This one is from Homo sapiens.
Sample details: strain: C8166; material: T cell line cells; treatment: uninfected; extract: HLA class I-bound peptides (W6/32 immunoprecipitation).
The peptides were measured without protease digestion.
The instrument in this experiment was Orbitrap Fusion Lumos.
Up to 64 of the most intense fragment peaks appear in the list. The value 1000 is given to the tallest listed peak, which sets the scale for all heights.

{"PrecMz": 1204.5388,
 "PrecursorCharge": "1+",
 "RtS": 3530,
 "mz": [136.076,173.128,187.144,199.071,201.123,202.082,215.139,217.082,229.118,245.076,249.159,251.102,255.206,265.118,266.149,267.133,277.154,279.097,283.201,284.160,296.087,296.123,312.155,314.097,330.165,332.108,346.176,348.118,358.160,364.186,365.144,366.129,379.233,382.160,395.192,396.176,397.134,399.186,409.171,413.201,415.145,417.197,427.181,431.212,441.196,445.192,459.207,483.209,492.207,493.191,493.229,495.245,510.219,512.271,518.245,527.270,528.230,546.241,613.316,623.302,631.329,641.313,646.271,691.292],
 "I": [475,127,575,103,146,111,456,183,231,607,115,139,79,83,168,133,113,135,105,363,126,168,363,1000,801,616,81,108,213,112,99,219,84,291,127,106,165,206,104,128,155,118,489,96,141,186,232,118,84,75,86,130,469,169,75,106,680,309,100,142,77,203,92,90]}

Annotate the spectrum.
296.123 = y2, 215.139 = b2, 330.165 = b3, 459.207 = b4, 546.241 = b5, 365.144 = y3-H2O, 528.230 = b5-H2O, 641.313 = b6-H2O, 187.144 = a2, 431.212 = a4, 518.245 = a5, 314.097 = int. DES-H2O, 332.108 = int. DES, 346.176 = int. SIY-H2O, 358.160 = int. LDE, 364.186 = int. SIY, 445.192 = int. LDES, 493.229 = int. ESIY, 136.076 = imm Y

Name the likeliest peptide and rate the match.
TLDESIYSNY
Estimated probability: 0.99
Runners-up: n/a

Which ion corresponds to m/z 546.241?
At m/z 546.241 the ion is b5, which denotes the first 5 residues (TLDES), charge 1+.

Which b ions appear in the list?
b2, b3, b4 and b5.

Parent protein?
C-C chemokine receptor type 4 (CCR4, P51679), residues 10 to 19.

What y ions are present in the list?
y2.